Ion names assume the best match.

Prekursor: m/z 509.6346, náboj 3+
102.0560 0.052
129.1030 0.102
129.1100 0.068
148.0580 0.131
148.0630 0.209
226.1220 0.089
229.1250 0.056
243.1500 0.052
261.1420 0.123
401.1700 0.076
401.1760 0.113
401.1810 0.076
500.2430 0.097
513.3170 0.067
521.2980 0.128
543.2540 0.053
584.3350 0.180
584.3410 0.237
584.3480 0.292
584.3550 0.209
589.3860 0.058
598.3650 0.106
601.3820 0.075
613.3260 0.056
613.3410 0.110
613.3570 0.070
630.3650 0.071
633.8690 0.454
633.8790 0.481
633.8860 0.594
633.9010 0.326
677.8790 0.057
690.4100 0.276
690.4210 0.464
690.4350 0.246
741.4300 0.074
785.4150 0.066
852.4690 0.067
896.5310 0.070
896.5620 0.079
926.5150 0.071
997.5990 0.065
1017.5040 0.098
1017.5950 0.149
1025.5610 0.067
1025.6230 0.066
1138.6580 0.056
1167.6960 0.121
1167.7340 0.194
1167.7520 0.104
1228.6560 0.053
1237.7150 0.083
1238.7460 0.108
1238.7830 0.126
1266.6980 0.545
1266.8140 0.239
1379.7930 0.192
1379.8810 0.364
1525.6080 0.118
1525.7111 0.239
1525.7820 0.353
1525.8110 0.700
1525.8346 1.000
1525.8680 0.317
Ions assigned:
m/z 148.0580: y1
m/z 261.1420: y2
m/z 896.5620: b8
m/z 1025.6230: b9
m/z 513.3170: b9++
m/z 1167.6960: b11
m/z 584.3480: b11++
m/z 633.8790: b12++
m/z 690.4210: b13++
m/z 613.3260: y6-H2O
m/z 102.0560: imm E
Assignment: KIRKIGEAEAAVIE
Match probability: 90%
Alternatives: nothing close
PTMs: none
Formula: C67H119N19O21
Monoisotopic mass: 1525.8828 Da
Precursor mass error: -0.5 ppm
Bonds covered: 5 of 13
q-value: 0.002
Protein match: Flotillin-2 (FLOT2, Q14254)
Protein positions: 318-331
Protein's organism: Homo sapiens
Neutral mass: 1525.882 Da
Stretches of unproven order: K1-A8

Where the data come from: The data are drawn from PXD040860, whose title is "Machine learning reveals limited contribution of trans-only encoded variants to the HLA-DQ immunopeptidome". This sample is of Homo sapiens origin. Sample details: run type: fraction series; strain: IHW09043; material: HLA-homozygous B lymphoblastoid cells; medium: RPMI with 15% fetal bovine serum and sodium pyruvate; extract: HLA-DQ-bound peptides (SPVL3 antibody affinity eluate); fraction: RP-HPLC fraction 19. The analysis was done without digesting the sample with a protease. Data were collected on TripleTOF 5600.